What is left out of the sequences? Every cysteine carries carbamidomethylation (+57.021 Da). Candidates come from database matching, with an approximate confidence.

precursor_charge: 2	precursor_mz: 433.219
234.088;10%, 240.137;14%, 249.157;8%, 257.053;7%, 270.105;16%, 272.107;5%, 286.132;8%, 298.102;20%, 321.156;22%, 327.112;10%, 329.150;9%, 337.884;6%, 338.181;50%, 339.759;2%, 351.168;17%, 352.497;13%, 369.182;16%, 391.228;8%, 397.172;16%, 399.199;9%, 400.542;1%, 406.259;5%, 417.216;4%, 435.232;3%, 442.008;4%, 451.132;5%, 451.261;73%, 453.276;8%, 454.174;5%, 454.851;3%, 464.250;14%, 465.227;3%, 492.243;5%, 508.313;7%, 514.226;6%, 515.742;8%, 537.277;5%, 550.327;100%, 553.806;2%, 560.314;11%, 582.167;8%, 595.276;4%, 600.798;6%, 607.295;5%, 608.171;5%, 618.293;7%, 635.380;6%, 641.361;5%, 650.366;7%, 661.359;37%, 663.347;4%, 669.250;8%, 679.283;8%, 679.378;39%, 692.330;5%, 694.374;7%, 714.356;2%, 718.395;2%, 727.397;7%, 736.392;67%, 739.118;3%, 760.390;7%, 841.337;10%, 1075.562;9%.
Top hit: EGEVIYR (confidence 0.99)
PTMs: none
Formula: C38H60N10O13
Calculated mass: 864.4341 Da
Explained intensity: 53%
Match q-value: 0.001
Observed mass: 864.423 Da
Order taken from the database: Y6-R7
Fragment ions: 298.102 -> b3-H2O; 321.156 -> y2-NH3; 338.181 -> y2; 397.172 -> b4-H2O; 451.261 -> y3; 550.327 -> y4; 661.359 -> y5-H2O; 679.378 -> y5; 718.395 -> y6-H2O; 736.392 -> y6

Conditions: Digestion protease: trypsin. MS instrument: timsTOF Pro.